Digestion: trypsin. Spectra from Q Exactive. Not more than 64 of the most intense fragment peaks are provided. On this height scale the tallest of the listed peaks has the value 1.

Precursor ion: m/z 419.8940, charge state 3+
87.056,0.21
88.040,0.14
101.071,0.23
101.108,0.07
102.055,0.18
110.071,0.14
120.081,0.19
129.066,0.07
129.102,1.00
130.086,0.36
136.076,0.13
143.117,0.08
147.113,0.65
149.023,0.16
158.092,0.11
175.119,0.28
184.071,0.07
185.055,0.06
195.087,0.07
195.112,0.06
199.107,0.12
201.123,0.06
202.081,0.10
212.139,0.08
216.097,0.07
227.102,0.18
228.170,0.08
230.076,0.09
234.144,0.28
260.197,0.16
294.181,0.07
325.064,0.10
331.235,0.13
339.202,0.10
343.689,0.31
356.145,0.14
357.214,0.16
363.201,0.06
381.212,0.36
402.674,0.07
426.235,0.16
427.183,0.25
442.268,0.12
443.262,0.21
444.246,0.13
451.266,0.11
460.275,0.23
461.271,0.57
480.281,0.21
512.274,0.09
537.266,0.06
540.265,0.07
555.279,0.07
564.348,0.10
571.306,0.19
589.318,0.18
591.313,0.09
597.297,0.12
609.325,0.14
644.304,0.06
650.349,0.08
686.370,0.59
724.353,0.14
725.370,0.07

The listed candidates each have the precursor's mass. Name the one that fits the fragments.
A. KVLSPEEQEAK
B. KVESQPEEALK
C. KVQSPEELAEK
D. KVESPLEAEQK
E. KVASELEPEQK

B, that is, KVESQPEEALK. Compare the matched b and y ions: 2 for A, 10 for B, 5 for C, 4 for D and 2 for E.

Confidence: high
Ions assigned:
147.11 y1
260.20 y2
331.24 y3
460.28 y4
589.32 y5
686.37 y6
343.69 y6++
228.17 b2
357.21 b3
444.25 b4
129.10 y1-H2O
130.09 y1-NH3
442.27 y4-H2O
571.31 y5-H2O
339.20 b3-H2O
426.24 b4-H2O
555.28 b5-NH3
101.11 a1
356.15 int PEE
427.18 int PEEA
540.27 int PEEAL
101.07 immonium Q
102.06 immonium E